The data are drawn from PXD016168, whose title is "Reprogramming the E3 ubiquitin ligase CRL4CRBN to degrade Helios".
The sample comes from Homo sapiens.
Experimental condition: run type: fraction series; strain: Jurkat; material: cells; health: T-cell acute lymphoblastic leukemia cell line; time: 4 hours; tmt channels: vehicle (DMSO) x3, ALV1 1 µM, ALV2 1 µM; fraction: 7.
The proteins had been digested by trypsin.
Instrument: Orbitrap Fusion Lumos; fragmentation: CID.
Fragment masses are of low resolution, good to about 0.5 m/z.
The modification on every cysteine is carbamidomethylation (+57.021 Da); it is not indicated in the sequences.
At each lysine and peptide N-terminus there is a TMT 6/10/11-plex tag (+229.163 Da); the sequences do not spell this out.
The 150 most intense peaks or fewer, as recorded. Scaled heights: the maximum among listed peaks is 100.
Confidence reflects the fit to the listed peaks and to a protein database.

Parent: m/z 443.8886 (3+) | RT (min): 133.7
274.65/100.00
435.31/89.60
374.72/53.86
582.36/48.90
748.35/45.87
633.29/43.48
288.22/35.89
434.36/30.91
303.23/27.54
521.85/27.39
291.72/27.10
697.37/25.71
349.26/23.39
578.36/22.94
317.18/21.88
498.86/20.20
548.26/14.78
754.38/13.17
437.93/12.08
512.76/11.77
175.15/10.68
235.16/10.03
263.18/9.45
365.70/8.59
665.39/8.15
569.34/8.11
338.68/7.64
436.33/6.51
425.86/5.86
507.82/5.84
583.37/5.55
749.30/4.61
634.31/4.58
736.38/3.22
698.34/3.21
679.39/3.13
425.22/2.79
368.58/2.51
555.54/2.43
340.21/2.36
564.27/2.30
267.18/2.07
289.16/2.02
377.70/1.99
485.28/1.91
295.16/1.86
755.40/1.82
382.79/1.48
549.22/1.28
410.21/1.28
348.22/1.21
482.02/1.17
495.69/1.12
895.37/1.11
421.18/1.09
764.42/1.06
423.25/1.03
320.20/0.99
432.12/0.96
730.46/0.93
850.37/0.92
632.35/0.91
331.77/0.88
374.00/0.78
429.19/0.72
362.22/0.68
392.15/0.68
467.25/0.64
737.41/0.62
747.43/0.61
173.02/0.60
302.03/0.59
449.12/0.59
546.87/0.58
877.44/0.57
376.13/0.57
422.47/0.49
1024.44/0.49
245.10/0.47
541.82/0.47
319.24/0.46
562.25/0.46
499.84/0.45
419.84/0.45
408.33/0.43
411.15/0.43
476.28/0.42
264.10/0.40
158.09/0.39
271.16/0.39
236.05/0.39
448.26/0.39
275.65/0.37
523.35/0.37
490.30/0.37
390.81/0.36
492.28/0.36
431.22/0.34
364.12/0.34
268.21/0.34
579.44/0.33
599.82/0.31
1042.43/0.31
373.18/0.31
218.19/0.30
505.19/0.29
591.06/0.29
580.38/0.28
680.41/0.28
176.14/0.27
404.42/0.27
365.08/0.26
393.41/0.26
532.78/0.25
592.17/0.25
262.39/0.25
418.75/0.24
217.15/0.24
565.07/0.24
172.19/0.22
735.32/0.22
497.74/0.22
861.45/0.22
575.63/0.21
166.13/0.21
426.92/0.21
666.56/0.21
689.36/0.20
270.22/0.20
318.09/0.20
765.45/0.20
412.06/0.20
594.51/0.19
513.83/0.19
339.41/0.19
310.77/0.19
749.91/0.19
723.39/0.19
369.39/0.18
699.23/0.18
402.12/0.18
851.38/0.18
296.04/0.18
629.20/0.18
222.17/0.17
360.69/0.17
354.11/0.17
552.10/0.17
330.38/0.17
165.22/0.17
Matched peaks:
y1: 175.15
b4^2: 274.65
y4^2: 291.72
b6-H2O^2: 365.70
b6^2: 374.72
y7^2: 435.31
precursor-H2O^3: 437.93
b4: 548.26
b4+i: 549.22
y4-H2O: 564.27
b9-H2O^2: 569.34
b9^2: 578.36
y4: 582.36
y4+i: 583.37
b6: 748.35
b6+i: 749.30
Proposed sequence: GSSSLSEDYR
ID confidence: 85%
Next best: anything else, probability 15%
Formula: C52[13C]4H89N14[15N]O22
Monoisotopic mass: 1328.6411 Da
Protein: Spermatogenesis-associated protein 2-like protein (SPATA2L, Q8IUW3)
Location: 2-11
Protein's organism: Homo sapiens
Measured neutral mass: 1328.644 Da
Order not shown by the fragments: G1-S3, L5-S6, E7-Y9